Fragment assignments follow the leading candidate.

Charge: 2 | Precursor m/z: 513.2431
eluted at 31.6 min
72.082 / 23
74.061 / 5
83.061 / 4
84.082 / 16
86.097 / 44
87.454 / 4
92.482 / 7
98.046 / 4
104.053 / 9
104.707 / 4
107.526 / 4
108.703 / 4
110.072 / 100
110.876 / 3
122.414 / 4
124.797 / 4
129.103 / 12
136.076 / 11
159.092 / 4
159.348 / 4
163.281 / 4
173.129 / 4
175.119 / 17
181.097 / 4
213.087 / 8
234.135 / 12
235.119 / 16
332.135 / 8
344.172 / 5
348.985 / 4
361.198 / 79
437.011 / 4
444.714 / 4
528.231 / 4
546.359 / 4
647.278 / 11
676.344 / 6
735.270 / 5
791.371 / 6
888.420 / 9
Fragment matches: 175.119: y1 | 361.198: y2 | 676.344: y5 | 791.371: y6 | 888.420: y7 | 444.714: y7^2 | 235.119: b2 | 344.172: y2-NH3 | 332.135: b3-H2O | 647.278: b6-H2O | 213.087: int PD | 528.231: int PDSID | 86.097: L/I immonium | 110.072: H immonium | 159.092: W immonium
Shortlist:
1) HPDSIDWR, probability 0.99
Chemical formula: C45H64N14O14; Matched intensity: 67%; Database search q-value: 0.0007; Measured neutral mass: 1024.472 Da; Specificity: one end was not made by the enzyme; Order not fixed by the main ion series: S4-D6

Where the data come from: Sampled organism(s): Dicentrarchus labrax. Experimental condition: material: liver; time: 85 days of feeding. Cleaved with trypsin. Spectra were acquired on Q Exactive.